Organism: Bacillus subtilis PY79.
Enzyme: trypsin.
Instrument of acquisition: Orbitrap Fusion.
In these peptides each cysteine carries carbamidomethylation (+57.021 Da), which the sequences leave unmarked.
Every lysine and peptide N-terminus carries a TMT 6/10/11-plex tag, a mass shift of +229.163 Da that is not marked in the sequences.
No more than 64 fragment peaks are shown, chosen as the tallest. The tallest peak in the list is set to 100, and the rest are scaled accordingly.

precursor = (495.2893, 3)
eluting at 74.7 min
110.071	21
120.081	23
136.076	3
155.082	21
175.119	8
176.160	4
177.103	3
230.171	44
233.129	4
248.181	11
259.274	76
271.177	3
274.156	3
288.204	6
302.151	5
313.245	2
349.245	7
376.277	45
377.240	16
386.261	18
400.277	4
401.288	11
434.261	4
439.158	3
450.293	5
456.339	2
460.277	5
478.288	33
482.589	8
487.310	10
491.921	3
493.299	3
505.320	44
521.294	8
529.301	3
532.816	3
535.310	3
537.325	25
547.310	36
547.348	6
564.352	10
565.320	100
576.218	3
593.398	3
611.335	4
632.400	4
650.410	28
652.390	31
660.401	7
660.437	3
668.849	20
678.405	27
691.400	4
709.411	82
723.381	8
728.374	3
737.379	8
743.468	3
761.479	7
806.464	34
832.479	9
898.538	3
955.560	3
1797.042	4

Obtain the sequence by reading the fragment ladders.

The precursor is at m/z 495.2893, its charge is 3+, and its neutral mass is 1482.846 Da.

y ladder (C-terminus first), start = water + proton (19.018):
y1 376.277: +357.259 = K(+229.16)
y2 505.320: +129.043 = E
y3 652.390: +147.070 = F
y4 709.411: +57.021 = G
y5 806.464: +97.053 = P
From the last y ion to the whole peptide (MH+): 677.39 = a gap (residues unknown)

b series, read from the N-terminus, beginning at a proton (1.007):
b1 377.240: +376.233 = F with the terminal +229.16
b2 478.288: +101.048 = T
b3 565.320: +87.032 = S
b4 678.405: +113.085 = L/I
b6 832.479: +154.074 = a gap consistent with G + P
Taking water and the last b ion from MH+ leaves 633.36 = a gap (residues unknown)

Calculated mass 1482.849 Da; matched peptide FTSIPGFEK. The steps do not tell L from I, so the letters chosen there are not shown by the ladders.

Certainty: 0.99
Explained peaks:
| m/z | ion |
|---|---|
| 376.28 | y1+ |
| 505.32 | y2+ |
| 652.39 | y3+ |
| 709.41 | y4+ |
| 806.46 | y5+ |
| 460.28 | y6++ |
| 377.24 | b1+ |
| 478.29 | b2+ |
| 565.32 | b3+ |
| 678.41 | b4+ |
| 832.48 | b6+ |
| 487.31 | y2-H2O+ |
| 691.40 | y4-H2O+ |
| 547.31 | b3-H2O+ |
| 660.40 | b4-H2O+ |
| 349.25 | a1+ |
| 450.29 | a2+ |
| 537.33 | a3+ |
| 650.41 | a4+ |
| 155.08 | PG internal |
| 302.15 | PGF internal |
| 120.08 | imm(F) |
| 230.17 | whole tag |
Likely interfering peptide: GLFITHGHEDHIGGIPYLLR (5+, m/z 495.68): y1+ 175.12, y2+ 288.20, b2+ 400.28, y3+ 401.29, b3+ 547.35, y4+ 564.35, b5+ 761.48, b6+ 898.54, b7+ 955.56